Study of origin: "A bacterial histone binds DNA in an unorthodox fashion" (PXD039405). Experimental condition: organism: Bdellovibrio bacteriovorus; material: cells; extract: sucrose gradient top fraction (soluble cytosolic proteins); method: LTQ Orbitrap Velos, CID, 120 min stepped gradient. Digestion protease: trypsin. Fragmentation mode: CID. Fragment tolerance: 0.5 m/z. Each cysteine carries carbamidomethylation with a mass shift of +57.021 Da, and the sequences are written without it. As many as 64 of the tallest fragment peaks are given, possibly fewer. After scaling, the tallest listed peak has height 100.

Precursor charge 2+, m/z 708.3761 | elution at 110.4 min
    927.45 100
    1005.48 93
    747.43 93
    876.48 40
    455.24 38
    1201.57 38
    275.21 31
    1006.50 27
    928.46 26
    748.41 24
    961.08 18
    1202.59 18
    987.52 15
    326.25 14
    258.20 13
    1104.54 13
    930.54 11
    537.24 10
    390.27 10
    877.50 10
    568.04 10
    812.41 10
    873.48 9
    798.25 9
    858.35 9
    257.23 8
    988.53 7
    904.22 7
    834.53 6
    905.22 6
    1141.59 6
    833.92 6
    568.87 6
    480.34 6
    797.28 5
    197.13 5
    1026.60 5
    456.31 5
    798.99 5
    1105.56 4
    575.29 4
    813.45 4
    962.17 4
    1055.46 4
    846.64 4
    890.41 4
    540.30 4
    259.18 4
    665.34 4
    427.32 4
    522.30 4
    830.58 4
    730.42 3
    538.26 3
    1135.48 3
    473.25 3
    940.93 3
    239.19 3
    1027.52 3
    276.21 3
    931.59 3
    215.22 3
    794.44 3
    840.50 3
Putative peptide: TLPVEEPLFDQK [firm]
Mods: none | Molecular formula: C65H102N14O21 | Mass error: +2.3 ppm | From protein: Methylcrotonoyl-CoA carboxylase (B9G79_01620, A0A1Z3N4F4) | Measured neutral mass: 1414.738 Da | Order taken from the database: T1-L2, P7-L8, Q11-K12
Peak labels: [(1005.48, "y8"), (747.43, "y6"), (876.48, "y7"), (1201.57, "y10"), (275.21, "y2"), (1006.50, "y8 13C"), (1202.59, "y10 13C"), (987.52, "y8-H2O"), (258.20, "y2-NH3"), (1104.54, "y9"), (537.24, "y4"), (390.27, "y3"), (877.50, "y7 13C"), (858.35, "y7-H2O"), (257.23, "y2-H2O"), (1141.59, "b10"), (197.13, "b2-H2O"), (1026.60, "b9"), (1105.56, "y9 13C"), (540.30, "b5"), (522.30, "b5-H2O"), (730.42, "y6-NH3"), (538.26, "y4 13C"), (1027.52, "b9 13C"), (215.22, "b2")]